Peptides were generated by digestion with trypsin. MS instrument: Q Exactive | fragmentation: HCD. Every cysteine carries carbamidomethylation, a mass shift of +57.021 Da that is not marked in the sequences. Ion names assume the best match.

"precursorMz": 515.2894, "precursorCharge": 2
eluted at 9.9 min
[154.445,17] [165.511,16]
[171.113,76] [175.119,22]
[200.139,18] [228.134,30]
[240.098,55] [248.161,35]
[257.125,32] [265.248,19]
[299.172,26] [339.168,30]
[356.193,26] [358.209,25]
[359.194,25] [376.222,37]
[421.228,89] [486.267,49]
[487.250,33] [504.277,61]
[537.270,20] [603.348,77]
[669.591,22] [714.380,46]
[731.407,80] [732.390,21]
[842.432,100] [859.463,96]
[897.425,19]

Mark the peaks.
y2 +TK = 248.161; y3 +Q = 376.222; y4 +Q = 504.277; y5 +V = 603.348; y6 +Q = 731.407; y7 +Q = 859.463; b2 +AV = 171.113; b3 +Q = 299.172; y3-H2O = 358.209; y3-NH3 = 359.194; y4-H2O = 486.267; y4-NH3 = 487.250; y6-NH3 = 714.380; y7-NH3 = 842.432; y7-H2O++ = 421.228; internal VQ-CO = 200.139; internal VQ = 228.134; internal QQ = 257.125; internal VQQ = 356.193

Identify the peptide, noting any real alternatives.
AVQQVQQTK
ID confidence: 0.99
Close rivals: n/a

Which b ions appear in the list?
b2 and b3.

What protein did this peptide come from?
protein-serine/threonine phosphatase (LOC104229979, A0A1U7WM25, Nicotiana sylvestris), residues 551 to 559 (shared; other genes: 3).

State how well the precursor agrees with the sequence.
Calc. m/z 515.2880, error +2.7 ppm.